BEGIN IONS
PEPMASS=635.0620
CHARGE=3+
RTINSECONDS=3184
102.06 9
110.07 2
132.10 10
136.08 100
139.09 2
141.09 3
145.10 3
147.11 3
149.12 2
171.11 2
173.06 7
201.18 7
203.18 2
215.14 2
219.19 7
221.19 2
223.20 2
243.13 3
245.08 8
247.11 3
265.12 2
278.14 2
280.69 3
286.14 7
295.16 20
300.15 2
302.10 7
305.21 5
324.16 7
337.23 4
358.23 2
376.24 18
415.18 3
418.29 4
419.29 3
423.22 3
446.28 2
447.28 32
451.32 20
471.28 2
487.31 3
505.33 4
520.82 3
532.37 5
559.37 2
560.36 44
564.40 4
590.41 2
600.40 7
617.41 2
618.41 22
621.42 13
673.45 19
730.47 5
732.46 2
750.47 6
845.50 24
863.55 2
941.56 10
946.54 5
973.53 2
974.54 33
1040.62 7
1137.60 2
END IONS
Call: [iTRAQ8plex]-LSLPPEVLEGIK[iTRAQ8plex]
ID confidence: very high, 99%
Calculated monoisotopic mass: 1902.1651 Da; Error: -0.5 ppm; Matched intensity: 21%; Bonds covered: 9 of 11; Organism: Penaeus vannamei; Neutral mass: 1902.164 Da
Interpreted peaks: 618.41 b3, 451.32 y1, 621.42 y3, 941.56 b6, 102.06 imm. E, 1040.62 b7, 600.40 b3-H2O, 750.47 y4, 418.29 b1, 505.33 b2, 564.40 y2, 487.31 b2-H2O, 590.41 a3, 732.46 y4-H2O, 863.55 y5

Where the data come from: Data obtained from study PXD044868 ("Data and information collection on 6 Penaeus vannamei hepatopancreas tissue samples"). The biological source of the sample is Penaeus vannamei. Conditions of this sample: material: hepatopancreas; treatment: white spot syndrome virus infection; time: 12 h post infection. Protein digestion was performed with trypsin. Tandem mass spectra were obtained on Q Exactive HF.